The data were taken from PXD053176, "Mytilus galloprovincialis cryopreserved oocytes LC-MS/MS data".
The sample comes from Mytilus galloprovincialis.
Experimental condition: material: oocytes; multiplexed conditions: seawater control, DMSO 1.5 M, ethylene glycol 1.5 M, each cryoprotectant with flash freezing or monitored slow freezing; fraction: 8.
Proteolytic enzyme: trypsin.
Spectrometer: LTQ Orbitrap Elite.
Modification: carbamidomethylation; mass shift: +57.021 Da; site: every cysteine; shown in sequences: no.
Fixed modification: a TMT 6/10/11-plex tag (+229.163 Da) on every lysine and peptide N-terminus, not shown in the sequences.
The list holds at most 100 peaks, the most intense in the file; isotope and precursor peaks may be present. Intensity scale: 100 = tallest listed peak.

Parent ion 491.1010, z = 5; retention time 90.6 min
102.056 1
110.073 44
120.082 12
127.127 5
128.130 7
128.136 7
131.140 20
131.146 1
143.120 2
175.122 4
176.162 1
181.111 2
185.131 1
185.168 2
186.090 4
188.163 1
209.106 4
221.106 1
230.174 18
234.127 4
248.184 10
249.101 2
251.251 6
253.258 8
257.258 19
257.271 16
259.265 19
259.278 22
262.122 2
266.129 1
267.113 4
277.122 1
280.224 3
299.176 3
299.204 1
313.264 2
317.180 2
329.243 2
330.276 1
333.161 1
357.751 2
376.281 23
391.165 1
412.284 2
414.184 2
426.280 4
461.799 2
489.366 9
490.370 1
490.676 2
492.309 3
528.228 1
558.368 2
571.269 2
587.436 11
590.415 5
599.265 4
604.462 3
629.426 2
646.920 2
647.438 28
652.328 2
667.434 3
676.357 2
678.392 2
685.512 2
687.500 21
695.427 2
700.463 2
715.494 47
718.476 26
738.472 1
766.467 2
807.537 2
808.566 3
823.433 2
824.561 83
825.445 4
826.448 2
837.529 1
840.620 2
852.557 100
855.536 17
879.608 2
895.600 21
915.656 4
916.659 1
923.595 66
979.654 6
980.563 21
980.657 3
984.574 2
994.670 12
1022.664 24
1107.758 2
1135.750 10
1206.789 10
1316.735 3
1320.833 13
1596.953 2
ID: KQHAVLANFEHAGTLK (90%)
Molecular formula: C103[13C]12H186N27[15N]3O28; Error: +13.0 ppm; Backbone bonds with an ion: 15 of 15; Stretches of unproven order: none
What each peak is:
* 376.281 = y1
* 489.366 = y2
* 590.415 = y3
* 647.438 = y4
* 718.476 = y5
* 855.536 = y6
* 984.574 = y7
* 1316.735 = y10
* 587.436 = b1
* 715.494 = b2
* 852.557 = b3
* 923.595 = b4
* 1022.664 = b5
* 1135.750 = b6
* 1206.789 = b7
* 1320.833 = b8
* 1596.953 = b10
* 629.426 = y4-H2O
* 700.463 = y5-H2O
* 837.529 = y6-H2O
* 687.500 = a2
* 824.561 = a3
* 895.600 = a4
* 994.670 = a5
* 1107.758 = a6
* 181.111 = HA-CO internal
* 185.131 = LA internal
* 186.090 = AN internal
* 209.106 = HA internal
* 234.127 = NF-CO internal
* 249.101 = EH-H2O internal
* 262.122 = NF internal
* 266.129 = QH internal
* 267.113 = EH internal
* 277.122 = FE internal
* 299.176 = LAN internal
* 333.161 = ANF internal
* 391.165 = NFE internal
* 414.184 = FEH internal
* 528.228 = NFEH internal
* 102.056 = Imm-E
* 110.073 = Imm-H
* 120.082 = Imm-F
* 230.174 = tag ion
* 127.127 = reporter ion
* 128.130 = reporter ion
* 128.136 = reporter ion
* 131.140 = reporter ion
* 131.146 = reporter ion
* 490.370 = y2 isotope